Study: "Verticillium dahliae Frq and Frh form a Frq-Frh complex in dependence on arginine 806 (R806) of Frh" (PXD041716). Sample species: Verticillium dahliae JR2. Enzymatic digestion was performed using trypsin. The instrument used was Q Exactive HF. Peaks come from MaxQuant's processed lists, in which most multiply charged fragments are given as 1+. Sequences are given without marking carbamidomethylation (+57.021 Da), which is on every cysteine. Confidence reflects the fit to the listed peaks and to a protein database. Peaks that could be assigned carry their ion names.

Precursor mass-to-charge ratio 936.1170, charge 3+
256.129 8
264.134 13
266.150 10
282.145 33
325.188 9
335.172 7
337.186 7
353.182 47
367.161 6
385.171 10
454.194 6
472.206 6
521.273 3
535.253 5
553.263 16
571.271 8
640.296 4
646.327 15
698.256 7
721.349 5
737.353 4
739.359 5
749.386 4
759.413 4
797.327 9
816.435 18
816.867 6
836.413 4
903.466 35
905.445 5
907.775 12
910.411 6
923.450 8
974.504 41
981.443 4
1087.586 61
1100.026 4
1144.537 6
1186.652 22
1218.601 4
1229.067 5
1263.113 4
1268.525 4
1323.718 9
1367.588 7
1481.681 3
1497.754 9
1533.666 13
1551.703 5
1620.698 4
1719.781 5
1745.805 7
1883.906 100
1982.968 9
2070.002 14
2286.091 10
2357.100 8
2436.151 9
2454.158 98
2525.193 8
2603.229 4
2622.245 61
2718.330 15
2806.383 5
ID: no reliable match
Precursor neutral mass: 2805.329 Da